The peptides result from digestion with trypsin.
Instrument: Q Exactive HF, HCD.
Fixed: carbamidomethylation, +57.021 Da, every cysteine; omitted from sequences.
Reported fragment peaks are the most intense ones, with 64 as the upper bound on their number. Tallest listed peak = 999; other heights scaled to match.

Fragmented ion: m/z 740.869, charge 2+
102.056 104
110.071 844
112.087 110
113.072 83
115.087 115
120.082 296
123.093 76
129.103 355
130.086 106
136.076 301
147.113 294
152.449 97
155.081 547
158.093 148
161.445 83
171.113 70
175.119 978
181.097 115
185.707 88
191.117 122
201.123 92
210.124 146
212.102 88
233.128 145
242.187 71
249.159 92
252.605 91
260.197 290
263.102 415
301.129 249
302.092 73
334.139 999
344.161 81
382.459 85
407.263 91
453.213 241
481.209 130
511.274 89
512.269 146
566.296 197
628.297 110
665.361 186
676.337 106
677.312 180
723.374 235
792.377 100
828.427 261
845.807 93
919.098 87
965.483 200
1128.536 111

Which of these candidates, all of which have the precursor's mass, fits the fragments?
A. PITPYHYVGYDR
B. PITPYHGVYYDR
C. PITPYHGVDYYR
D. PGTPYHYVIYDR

D fits best. Matched b and y ions stand at 2 for A, 2 for B, 1 for C and 8 for D.

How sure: 0.99
Labelled peaks: Imm-H at 110.071; Imm-R-NH3 at 112.087; Imm-Y at 136.076; b2 at 155.081; y1-NH3 at 158.093; y1 at 175.119; y3 at 453.213; y4 at 566.296; y5 at 665.361; y6 at 828.427; y7 at 965.483; y8 at 1128.536